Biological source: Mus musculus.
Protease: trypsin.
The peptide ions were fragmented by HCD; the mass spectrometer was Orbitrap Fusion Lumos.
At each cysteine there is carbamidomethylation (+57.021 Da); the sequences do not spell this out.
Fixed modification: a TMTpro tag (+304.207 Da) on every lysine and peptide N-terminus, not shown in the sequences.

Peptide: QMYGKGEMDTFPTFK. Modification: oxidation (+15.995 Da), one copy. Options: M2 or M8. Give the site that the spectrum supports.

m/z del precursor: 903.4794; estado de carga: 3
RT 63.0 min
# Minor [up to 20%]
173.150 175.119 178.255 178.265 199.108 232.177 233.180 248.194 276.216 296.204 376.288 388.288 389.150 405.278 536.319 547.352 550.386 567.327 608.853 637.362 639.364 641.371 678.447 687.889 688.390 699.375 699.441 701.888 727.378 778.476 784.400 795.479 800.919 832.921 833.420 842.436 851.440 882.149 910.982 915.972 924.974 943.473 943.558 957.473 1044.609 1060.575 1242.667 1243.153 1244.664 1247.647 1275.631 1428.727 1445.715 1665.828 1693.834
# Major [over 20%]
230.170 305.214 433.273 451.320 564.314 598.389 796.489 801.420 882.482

M8 is the site: QMYGKGEM(ox)DTFPTFK. Ion(s) b2+ at 564.314, b7++ at 701.888 and b3+ at 727.378: match for M8, no match for M2.

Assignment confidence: 99%
What each peak is:
796.489 y4+
451.320 y1+
433.273 b1+
598.389 y2+
305.214 tag ion
564.314 b2+
727.378 b3+
943.558 y5+
547.352 internal-GKG
699.441 y3+
701.888 b7++
1044.609 y6+
405.278 a1+
833.420 b9++ isotope
832.921 b9++
784.400 b4+
536.319 a2+
1428.727 y10-CH4SO+
778.476 y4-H2O+
882.149 precursor-CH4SO+++
608.853 b5++
199.108 internal-PT
637.362 b6++
1242.667 y8-CH4SO+